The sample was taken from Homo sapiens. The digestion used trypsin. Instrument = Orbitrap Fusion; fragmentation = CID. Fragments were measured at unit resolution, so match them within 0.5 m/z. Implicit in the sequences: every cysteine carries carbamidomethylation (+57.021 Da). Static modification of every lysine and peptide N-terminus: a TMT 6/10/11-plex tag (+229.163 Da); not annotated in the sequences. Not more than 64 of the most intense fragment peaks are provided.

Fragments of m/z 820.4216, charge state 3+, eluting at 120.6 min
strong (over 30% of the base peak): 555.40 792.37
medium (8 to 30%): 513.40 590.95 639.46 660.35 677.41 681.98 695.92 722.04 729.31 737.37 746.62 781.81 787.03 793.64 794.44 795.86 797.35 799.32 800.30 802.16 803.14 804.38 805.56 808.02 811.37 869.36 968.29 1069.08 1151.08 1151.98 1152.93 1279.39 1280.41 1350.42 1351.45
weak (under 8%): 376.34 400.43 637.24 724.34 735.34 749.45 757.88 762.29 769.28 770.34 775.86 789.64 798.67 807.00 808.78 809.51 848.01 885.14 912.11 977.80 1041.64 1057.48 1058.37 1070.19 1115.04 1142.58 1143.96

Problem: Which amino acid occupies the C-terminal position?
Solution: Arginine, R.

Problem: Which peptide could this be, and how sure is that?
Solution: DYEKDAPITVFGCMQAR
Est. probability: 99%

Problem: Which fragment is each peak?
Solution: {"722.04": "y6", "968.29": "y8", "1279.39": "y11", "1350.42": "y12", "912.11": "y14++", "637.24": "b3", "555.40": "b5++", "590.95": "b6++", "639.46": "b7++", "695.92": "b8++", "746.62": "b9++", "795.86": "b10++", "977.80": "b13++", "737.37": "b9-H2O++", "869.36": "b11++ or y7", "1280.41": "y11 isotope", "1351.45": "y12 isotope"}

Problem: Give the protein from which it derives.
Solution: Ubiquitin-associated and SH3 domain-containing protein B (UBASH3B, Q8TF42), residues 434 to 450.

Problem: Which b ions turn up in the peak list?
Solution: b3, b5, b6, b7, b8, b9, b10 and b13.

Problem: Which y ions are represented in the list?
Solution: y6, y8, y11, y12 and y14.